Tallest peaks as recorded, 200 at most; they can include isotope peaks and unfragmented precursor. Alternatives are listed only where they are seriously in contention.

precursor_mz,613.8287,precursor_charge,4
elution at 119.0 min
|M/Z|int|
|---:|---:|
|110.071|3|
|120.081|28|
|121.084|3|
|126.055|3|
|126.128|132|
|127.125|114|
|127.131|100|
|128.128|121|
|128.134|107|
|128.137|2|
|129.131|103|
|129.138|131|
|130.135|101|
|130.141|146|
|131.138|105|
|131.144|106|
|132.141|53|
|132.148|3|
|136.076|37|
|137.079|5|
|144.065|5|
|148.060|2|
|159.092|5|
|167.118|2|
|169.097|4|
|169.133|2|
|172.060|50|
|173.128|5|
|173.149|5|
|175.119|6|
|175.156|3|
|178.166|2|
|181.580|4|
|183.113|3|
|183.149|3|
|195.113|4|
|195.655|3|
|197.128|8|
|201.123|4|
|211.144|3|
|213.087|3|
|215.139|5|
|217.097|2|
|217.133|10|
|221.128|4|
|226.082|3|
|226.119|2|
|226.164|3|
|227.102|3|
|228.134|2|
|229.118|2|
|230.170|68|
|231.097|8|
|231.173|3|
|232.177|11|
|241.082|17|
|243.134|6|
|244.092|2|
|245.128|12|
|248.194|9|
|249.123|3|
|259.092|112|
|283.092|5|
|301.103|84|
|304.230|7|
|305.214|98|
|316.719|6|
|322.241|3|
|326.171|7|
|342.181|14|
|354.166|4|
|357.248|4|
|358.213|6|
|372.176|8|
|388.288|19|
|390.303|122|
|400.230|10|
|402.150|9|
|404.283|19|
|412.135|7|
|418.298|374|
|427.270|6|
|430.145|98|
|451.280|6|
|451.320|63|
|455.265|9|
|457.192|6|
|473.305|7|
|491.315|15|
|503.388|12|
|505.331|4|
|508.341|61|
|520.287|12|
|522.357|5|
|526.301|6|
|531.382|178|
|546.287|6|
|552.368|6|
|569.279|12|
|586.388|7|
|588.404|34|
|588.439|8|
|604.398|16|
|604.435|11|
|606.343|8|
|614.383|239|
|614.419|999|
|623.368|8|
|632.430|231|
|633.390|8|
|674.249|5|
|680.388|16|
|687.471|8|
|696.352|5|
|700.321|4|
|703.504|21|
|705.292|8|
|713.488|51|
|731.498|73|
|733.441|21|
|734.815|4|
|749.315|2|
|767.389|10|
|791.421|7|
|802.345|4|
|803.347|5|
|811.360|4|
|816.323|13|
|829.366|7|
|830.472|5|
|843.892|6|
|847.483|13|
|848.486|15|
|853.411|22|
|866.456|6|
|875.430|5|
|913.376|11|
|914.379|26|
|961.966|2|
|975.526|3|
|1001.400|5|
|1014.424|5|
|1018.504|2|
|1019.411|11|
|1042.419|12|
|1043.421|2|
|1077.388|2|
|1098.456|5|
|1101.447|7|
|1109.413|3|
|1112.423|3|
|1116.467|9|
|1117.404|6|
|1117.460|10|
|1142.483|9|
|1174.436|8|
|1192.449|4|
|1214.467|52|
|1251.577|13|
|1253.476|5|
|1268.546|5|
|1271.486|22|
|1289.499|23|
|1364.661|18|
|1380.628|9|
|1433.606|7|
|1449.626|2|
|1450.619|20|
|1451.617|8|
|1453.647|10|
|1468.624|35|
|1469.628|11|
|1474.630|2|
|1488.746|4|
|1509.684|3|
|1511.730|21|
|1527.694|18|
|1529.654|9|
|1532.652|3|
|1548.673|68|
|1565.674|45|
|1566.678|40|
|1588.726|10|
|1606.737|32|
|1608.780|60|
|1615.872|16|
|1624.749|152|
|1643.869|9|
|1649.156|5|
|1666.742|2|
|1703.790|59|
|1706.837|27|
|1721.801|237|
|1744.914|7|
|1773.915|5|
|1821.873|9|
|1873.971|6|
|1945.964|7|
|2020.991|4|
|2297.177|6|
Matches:
1) (+304.21)-IITVPPFLAYGEEGDGK(+304.21), carrying a calcium ion in place of two protons (+37.947 Da) at an undetermined site (90%)
Precursor neutral mass: 2451.286 Da
Peaks accounted for: 120.081 imm. F, 121.084 imm. F M+1, 126.128 tag reporter, 127.125 tag reporter, 127.131 tag reporter, 128.128 tag reporter, 128.134 tag reporter, 128.137 tag reporter, 129.131 tag reporter, 129.138 tag reporter, 130.135 tag reporter, 130.141 tag reporter, 131.138 tag reporter, 131.144 tag reporter, 132.141 tag reporter, 132.148 tag reporter, 136.076 imm. Y, 137.079 imm. Y M+1, 167.118 PP-CO internal, 169.133 VP-CO internal, 173.128 TV-CO internal, 183.113 TV-H2O internal, 195.113 PP internal, 197.128 VP internal, 201.123 TV internal, 215.139 IT internal, 217.133 PF-CO internal, 226.164 y1²⁺, 245.128 PF internal, 305.214 cleaved tag, 342.181 PPF internal, 358.213 PFL internal, 390.303 a1, 418.298 b1, 451.320 y1, 455.265 PPFL internal, 491.315 y2-NH3, 503.388 a2, 508.341 y2, 526.301 PPFLA internal, 531.382 b2, 604.435 a3, 606.343 y3-NH3, 623.368 y3, 632.430 b3, 680.388 y4, 703.504 a4, 713.488 b4-H2O, 731.498 b4, 791.421 y5-H2O, 1380.628 y10, 1509.684 y11-H2O, 1527.694 y11, 1606.737 y12-H2O, 1615.872 a12, 1624.749 y12, 1643.869 b12, 1703.790 y13-H2O, 1721.801 y13

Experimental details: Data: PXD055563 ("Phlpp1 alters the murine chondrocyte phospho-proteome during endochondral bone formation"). Organism: Mus musculus. Experimental condition: material: chondrocytes; extract: total protein (unenriched); fraction: 04. Proteolytic enzyme: trypsin. For these measurements the instrument was Orbitrap Fusion Lumos.